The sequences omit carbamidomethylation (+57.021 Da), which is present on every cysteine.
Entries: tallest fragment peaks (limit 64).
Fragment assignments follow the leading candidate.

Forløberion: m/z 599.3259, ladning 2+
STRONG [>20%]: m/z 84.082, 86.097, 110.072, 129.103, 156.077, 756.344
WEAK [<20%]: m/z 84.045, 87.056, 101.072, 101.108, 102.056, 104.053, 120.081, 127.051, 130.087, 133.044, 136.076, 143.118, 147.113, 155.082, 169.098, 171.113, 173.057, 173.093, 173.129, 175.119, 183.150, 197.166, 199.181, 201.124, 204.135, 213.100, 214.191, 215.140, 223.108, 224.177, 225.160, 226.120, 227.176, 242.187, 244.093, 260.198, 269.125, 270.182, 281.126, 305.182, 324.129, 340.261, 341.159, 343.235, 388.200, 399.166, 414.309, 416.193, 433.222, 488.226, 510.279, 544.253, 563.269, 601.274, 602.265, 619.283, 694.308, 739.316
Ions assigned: {"y1+ +H": 156.077, "y2+ +G": 213.100, "y3+ +Q": 341.159, "y4+ +F": 488.226, "y5+ +N": 602.265, "y7+ +PG": 756.344, "b2+ +KI": 242.187, "b3+ +T": 343.235, "b5++ +VP": 270.182, "y3-NH3+": 324.129, "y7-NH3+": 739.316, "b2-H2O+": 224.177, "b2-NH3+": 225.160, "a1+": 101.108, "a2+": 214.191, "internal PGN": 269.125, "internal PGNF": 416.193, "internal PGNFQ": 544.253, "internal PGNFQG": 601.274, "Imm-Q-NH3": 84.045, "Imm-K-NH3": 84.082, "Imm-L/I": 86.097, "Imm-N": 87.056, "Imm-Q": 101.072, "Imm-H": 110.072, "Imm-F": 120.081}
Sequence: KITVPGNFQGH
Probability: 99%
Other possibilities: none in contention
Calculated monoisotopic mass: 1196.6302 Da; Precursor error: +5.9 ppm; Bond coverage: 9 of 10; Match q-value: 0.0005; Order not fixed by the main ion series: K1-I2

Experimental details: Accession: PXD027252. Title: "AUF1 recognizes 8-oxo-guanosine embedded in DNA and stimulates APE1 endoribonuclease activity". Material from Homo sapiens was analysed. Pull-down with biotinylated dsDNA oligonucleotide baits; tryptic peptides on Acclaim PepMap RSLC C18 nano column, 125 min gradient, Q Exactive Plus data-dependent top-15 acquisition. Digestion enzyme: trypsin. The method of fragmentation was HCD.